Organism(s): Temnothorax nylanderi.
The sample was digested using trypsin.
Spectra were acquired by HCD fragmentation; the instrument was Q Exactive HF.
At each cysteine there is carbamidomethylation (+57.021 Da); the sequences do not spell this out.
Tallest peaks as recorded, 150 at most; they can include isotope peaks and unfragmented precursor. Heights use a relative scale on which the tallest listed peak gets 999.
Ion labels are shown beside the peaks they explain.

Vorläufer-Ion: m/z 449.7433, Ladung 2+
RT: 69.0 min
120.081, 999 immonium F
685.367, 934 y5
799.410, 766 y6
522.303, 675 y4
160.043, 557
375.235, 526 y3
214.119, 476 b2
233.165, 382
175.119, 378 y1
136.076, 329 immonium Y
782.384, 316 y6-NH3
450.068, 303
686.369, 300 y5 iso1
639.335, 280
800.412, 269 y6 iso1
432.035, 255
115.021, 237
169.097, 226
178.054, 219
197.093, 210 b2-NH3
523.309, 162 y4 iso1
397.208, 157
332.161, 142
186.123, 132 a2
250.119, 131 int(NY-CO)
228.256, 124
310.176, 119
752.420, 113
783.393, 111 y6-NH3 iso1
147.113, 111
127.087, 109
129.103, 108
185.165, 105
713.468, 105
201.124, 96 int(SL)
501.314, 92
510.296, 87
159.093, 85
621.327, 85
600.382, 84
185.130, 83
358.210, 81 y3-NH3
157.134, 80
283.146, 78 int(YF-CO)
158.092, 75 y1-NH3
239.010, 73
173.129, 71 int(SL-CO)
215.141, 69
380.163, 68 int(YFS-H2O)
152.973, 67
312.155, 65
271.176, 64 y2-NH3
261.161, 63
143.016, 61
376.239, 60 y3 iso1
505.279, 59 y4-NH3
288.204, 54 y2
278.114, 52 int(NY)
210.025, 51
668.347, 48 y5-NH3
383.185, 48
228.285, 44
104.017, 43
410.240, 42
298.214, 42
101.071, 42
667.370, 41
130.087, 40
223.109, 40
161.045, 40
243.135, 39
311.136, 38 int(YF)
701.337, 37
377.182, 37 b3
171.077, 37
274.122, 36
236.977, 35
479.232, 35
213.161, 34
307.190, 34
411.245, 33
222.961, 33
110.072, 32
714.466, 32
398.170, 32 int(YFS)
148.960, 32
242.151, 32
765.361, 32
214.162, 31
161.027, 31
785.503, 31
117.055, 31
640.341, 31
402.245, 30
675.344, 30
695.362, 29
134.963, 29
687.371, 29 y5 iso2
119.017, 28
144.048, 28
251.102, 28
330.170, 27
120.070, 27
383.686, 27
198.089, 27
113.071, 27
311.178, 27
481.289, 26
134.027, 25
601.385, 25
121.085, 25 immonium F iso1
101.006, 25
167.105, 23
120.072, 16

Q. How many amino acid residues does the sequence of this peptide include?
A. A total of 7 residues.

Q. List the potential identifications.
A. {"VNYFSLR": "99%"}
Looks chimeric with: FLEISYK (2+, m/z 450.25): y1 (147.113); b2 (261.161); y2 (310.176); y3 (397.208); y4 (510.296); y5 (639.335); y6 (752.420)